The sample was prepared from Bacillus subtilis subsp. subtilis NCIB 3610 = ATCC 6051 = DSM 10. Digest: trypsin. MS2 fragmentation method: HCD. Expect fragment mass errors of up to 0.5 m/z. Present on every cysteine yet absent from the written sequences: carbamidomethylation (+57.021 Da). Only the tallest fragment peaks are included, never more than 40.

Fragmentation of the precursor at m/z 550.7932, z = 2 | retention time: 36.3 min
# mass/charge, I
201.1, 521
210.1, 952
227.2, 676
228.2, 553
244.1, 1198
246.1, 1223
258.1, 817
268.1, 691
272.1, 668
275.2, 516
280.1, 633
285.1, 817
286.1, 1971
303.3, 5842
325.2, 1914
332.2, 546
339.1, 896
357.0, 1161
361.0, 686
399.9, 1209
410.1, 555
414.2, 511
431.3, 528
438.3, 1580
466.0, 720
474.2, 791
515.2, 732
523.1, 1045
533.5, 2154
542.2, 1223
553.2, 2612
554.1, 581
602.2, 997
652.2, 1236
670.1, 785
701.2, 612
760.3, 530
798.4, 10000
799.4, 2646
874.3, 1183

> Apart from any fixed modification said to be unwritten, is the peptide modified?
No reportable modification.

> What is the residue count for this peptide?
It has 10 residues.

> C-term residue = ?
It is lysine (K).

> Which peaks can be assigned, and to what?
246.1  y2 +VK
361.0  y3 +D
474.2  y4 +L
602.2  y5 +Q
701.2  y6 +V
798.4  y7 +P
285.1  b3-H2O
286.1  b3-NH3
399.9  b4 or y7^2
799.4  y7 iso1

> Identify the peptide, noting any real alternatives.
NGMPVQLDVK
Match confidence: confident

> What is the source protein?
scyllo-inositol 2-dehydrogenase (NAD(+)) (iolX, P40332), residues 327 to 336.

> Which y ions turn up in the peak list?
y2, y3, y4, y5, y6 and y7.

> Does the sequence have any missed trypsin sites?
The peptide contains none.

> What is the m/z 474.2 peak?
The peak at m/z 474.2 is y4: the last 4 residues (LDVK), charge 1+.